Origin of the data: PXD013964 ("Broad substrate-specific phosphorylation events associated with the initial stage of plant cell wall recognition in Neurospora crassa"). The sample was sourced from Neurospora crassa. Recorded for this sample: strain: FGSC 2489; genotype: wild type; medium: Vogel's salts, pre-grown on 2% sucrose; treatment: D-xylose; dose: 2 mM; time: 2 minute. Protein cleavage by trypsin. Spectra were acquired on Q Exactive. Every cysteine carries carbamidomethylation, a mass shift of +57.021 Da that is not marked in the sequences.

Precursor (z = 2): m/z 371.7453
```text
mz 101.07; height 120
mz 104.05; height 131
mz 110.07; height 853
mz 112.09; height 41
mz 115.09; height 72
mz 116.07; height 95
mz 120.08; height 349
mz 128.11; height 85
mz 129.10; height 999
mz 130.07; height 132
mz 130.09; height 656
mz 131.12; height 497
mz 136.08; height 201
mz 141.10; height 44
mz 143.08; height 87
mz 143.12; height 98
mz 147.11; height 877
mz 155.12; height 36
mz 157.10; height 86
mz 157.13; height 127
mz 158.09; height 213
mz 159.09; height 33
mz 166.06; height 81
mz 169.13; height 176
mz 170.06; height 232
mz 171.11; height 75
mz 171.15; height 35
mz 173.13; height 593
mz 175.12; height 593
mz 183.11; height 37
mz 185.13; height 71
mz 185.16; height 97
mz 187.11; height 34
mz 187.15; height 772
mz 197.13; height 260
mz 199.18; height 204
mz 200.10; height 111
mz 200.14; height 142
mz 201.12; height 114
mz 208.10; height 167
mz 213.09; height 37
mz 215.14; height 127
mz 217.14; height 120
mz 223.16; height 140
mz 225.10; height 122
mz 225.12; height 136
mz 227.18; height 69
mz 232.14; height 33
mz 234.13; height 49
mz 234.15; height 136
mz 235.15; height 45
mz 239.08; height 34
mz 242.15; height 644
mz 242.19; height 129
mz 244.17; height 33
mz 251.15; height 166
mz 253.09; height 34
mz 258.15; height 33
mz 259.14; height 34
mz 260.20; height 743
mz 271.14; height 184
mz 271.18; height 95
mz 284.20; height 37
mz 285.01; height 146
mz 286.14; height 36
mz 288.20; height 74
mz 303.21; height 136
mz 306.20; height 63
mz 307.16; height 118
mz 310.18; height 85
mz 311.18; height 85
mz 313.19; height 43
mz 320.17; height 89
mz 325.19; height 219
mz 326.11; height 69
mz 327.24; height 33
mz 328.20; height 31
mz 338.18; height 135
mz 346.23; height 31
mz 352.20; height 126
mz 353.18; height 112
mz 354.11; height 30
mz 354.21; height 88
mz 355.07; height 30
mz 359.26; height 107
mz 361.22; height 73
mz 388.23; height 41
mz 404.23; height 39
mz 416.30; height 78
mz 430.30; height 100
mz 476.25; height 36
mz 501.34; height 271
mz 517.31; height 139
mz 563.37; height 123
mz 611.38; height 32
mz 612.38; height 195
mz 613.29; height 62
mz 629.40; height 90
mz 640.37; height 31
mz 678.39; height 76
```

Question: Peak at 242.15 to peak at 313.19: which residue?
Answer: The observed gap, 71.04, agrees with the residue mass of alanine (A), 71.04.

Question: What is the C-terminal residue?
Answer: That is lysine (K).

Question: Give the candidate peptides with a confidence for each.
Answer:
  LQAAVLK [99%]

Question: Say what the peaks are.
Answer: y1 (147.11), y2 (260.20), y3 (359.26), y4 (430.30), y5 (501.34), y6 (629.40), b2 (242.15), b3 (313.19), y1-H2O (129.10), y1-NH3 (130.09), y2-H2O (242.19), y6-NH3 (612.38), b2-NH3 (225.12), int. QAA (271.14), int. AVL (284.20), Q immonium (101.07)

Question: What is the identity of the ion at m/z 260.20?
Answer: It is y2 at m/z 260.20: the last 2 residues (LK), charge 1+.

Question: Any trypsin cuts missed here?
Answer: None present.

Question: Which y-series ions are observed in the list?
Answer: y1, y2, y3, y4, y5 and y6.